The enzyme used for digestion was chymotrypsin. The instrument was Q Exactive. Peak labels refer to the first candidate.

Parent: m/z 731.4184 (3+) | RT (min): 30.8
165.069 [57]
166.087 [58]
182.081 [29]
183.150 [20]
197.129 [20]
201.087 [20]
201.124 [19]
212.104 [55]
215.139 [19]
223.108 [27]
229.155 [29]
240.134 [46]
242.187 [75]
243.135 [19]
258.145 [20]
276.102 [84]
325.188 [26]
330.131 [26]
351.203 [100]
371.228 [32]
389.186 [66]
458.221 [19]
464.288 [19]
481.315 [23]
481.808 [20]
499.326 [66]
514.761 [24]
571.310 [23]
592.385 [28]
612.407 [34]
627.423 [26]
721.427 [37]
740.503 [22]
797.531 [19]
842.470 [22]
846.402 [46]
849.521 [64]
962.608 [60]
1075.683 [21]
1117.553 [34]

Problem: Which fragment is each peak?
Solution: 166.09 y1 +F; 223.11 y2 +G; 351.20 y3 +K; 464.29 y4 +I; 592.39 y5 +K; 721.43 y6 +E; 849.52 y7 +K; 962.61 y8 +I; 481.81 y8^2; 1075.68 y9 +I; 276.10 b2 +M(+15.99)Q; 389.19 b3 +I; 846.40 b7; 1117.55 b10 +ISA; 212.10 b2-CH4SO; 325.19 b3-CH4SO; 514.76 b9-H2O^2; 201.09 AE internal; 201.12 IS internal; 215.14 EI-CO internal; 240.13 KE-H2O internal; 242.19 IK internal; 243.14 EI internal; 258.15 KE internal; 330.13 AEE internal; 371.23 IKE internal; 499.33 IKEK internal

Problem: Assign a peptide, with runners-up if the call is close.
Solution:
1. M(+15.99)QIKAEEISAIIKEKIKGF, 0.99

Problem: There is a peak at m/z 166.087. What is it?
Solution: The peak at m/z 166.087 is the ion y1, which here means the last residue (F), charge 1+.

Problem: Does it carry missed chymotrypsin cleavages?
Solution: Zero missed sites.

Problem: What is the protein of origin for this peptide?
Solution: ATP synthase subunit alpha (atpA, A0A0K2G725), residues 1 to 19.

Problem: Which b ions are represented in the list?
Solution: b2, b3, b7 and b10.